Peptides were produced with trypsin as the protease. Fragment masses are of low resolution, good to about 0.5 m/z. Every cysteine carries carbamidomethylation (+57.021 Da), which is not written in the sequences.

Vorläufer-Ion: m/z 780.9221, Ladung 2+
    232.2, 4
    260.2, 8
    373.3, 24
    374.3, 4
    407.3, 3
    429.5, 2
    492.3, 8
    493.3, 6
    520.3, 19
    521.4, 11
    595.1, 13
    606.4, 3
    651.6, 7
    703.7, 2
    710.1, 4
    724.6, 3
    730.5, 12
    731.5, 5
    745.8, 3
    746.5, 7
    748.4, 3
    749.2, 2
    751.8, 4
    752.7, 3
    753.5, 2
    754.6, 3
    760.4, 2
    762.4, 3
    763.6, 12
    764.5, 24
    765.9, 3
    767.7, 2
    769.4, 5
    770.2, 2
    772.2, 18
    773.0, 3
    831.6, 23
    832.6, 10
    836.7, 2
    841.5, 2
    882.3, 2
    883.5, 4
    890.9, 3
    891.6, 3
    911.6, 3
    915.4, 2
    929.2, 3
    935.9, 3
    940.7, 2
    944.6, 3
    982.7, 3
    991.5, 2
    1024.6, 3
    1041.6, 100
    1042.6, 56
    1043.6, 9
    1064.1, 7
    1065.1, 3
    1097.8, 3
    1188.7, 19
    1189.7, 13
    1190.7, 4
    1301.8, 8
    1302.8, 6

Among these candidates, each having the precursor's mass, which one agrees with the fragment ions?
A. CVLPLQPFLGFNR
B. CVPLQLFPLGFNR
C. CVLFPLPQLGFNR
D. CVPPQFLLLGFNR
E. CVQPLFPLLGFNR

CVLFPLPQLGFNR (C). Per candidate, the matched b and y ions number 9 for A, 6 for B, 14 for C, 6 for D and 6 for E.

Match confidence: 99%
Annotated peaks: 232.2 (a(2)) | 260.2 (b(2)) | 373.3 (b(3)) | 374.3 (b(3) isotope) | 492.3 (a(4)) | 493.3 (y(4)) | 520.3 (b(4)) | 595.1 (y(10)^2+) | 606.4 (y(5)) | 651.6 (y(11)^2+) | 730.5 (b(6)) | 731.5 (b(6) isotope) | 772.2 (prec-H2O^2+) | 831.6 (y(7)) | 832.6 (y(7) isotope) | 944.6 (y(8)) | 1024.6 (y(9)-NH3) | 1041.6 (y(9)) | 1042.6 (y(9) isotope) | 1188.7 (y(10)) | 1189.7 (y(10) isotope) | 1301.8 (y(11)) | 1302.8 (y(11) isotope)